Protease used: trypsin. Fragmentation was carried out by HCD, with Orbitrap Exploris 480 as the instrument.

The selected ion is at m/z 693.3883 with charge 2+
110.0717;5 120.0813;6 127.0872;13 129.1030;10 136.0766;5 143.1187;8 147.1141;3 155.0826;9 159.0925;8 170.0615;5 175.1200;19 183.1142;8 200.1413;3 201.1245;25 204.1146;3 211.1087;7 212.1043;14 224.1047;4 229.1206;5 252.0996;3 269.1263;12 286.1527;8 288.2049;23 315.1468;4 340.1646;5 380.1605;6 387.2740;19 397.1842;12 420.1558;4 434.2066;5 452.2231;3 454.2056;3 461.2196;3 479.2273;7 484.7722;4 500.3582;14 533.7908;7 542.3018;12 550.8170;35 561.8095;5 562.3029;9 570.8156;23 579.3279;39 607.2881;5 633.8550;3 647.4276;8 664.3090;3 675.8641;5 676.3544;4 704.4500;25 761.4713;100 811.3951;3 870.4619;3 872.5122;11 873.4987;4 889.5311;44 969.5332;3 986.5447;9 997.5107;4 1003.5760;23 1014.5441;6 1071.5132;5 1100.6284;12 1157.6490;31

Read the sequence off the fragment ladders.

A precursor at m/z 693.3883 with charge 2+ means a neutral mass of 1384.762 Da.

Here is the y series, read from the C-terminus and starting from water plus a proton (19.018):
y1 175.1200: +156.1022 = R
y2 288.2049: +113.0849 = L/I
y3 387.2740: +99.0691 = V
y4 500.3582: +113.0842 = L/I
y5 647.4276: +147.0694 = F
y6 704.4500: +57.0224 = G
y7 761.4713: +57.0213 = G
y8 889.5311: +128.0598 = Q
y9 1003.5760: +114.0449 = N
y10 1100.6284: +97.0524 = P
y11 1157.6490: +57.0206 = G
Interval from the last y ion to the full peptide (MH+): 228.12 = perhaps D + L/I, or E + V (order unknown)

These steps get as far as [gap 228.12]GPNQGGFLVLR, leaving the gaps open. Leu and Ile weigh the same, so both are written L.

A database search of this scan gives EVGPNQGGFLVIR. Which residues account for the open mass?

The gap of 228.12 is EV, calculated 228.111.
Its calculated mass is 1384.746 Da, and the precursor gives 1384.762.

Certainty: 0.99
Assignments:
F immonium: 120.0813
internal GP-CO: 127.0872
internal GP: 155.0826
y1: 175.1200
a2: 201.1245
b2-H2O: 211.1087
internal PN: 212.1043
b2: 229.1206
internal GPN: 269.1263
y2: 288.2049
internal PNQ: 340.1646
y3: 387.2740
internal GPNQ: 397.1842
internal PNQGG: 454.2056
b5-H2O: 479.2273
y4: 500.3582
y10-NH3²⁺: 542.3018
y10²⁺: 550.8170
y11-NH3²⁺: 570.8156
y11²⁺: 579.3279
b6-H2O: 607.2881
y5: 647.4276
b7-H2O: 664.3090
y6: 704.4500
y7: 761.4713
y8-NH3: 872.5122
y8: 889.5311
y9-NH3: 986.5447
y9: 1003.5760
y10: 1100.6284
y11: 1157.6490